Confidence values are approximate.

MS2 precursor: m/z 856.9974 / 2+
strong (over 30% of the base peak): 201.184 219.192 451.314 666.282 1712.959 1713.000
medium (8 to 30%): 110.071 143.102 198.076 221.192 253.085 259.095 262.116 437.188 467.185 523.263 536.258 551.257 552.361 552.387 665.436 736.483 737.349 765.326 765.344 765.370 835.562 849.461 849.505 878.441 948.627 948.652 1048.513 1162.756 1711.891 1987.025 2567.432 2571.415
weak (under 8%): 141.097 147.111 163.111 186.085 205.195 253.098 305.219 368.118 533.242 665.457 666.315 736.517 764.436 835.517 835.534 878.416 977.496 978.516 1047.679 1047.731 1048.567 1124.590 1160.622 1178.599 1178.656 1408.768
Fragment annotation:
110.071 → imm H
186.085 → b2
368.118 → int. DHD
451.314 → y1
467.185 → int. DHDV
523.263 → a5
533.242 → b5-18
551.257 → b5
552.361 → y2
665.457 → y3
666.282 → b6
736.483 → y4
765.344 → b7
835.562 → y5
878.441 → b8
948.652 → y6
977.496 → b9
1162.756 → y8
Call: ANLDHDVIVALTK[iTRAQ8plex] (99%)
Precursor mass error: +1.6 ppm
Bond coverage: 9 of 12
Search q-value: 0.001
Residues whose order the peaks leave open: A1-N2, L3-H5

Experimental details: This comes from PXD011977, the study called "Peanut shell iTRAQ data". The origin of the sample is Arachis hypogaea. Recorded for this sample: run type: fraction series; material: shell; extract: high-pH reversed-phase peptide fraction; itraq channels: mixed treatment conditions. The sample was digested using trypsin. Acquired on TripleTOF 5600.